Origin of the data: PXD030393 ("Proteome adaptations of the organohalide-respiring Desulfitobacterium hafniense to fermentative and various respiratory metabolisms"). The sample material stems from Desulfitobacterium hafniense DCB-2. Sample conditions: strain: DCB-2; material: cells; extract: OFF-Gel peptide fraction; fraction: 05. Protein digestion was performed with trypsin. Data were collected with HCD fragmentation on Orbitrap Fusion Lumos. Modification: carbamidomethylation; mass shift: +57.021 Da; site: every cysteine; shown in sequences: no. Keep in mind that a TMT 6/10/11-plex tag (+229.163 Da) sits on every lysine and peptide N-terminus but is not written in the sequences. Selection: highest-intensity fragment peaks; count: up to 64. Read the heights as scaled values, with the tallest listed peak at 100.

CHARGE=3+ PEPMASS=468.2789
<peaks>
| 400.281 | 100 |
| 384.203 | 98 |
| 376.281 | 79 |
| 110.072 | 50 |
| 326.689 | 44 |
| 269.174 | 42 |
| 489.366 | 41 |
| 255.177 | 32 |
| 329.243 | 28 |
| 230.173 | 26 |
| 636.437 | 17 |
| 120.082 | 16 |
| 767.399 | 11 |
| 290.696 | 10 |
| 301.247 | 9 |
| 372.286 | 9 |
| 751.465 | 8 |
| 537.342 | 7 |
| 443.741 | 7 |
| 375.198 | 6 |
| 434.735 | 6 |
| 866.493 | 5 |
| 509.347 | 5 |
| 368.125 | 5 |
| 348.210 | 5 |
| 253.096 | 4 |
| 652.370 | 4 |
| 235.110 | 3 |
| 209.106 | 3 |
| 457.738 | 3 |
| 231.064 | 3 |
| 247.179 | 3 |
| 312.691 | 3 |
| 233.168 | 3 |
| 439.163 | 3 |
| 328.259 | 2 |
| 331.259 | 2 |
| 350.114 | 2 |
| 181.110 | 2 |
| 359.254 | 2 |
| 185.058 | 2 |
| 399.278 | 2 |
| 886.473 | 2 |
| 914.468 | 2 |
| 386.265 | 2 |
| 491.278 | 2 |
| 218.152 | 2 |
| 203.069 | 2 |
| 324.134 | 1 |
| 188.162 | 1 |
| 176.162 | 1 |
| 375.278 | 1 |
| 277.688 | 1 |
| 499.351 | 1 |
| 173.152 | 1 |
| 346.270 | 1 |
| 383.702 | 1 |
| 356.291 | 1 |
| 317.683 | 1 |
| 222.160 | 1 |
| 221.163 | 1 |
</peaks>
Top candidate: VAHDDFIK
ID confidence: 99%
Modified residues: only the fixed ones; Precursor mass error: +9.0 ppm; Explained intensity: 86%; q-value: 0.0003; Organism: Desulfitobacterium hafniense; Observed mass: 1401.815 Da; Residues whose order the peaks leave open: none
Peak labels: 110.072 (imm(H)), 120.082 (imm(F)), 181.110 (AH-CO internal), 203.069 (DD-CO internal), 209.106 (AH internal), 230.173 (intact tag), 231.064 (DD internal), 253.096 (HD internal), 269.174 (b3++), 301.247 (a1), 317.683 (b4-H2O++), 324.134 (AHD internal), 326.689 (b4++), 329.243 (b1), 359.254 (y1-NH3), 368.125 (HDD internal), 372.286 (a2), 375.198 (b5-H2O++), 376.281 (y1), 384.203 (b5++), 400.281 (b2), 439.163 (AHDD internal), 457.738 (b6++), 489.366 (y2), 509.347 (a3), 537.342 (b3), 636.437 (y3), 652.370 (b4), 751.465 (y4), 767.399 (b5), 866.493 (y5), 886.473 (a6), 914.468 (b6)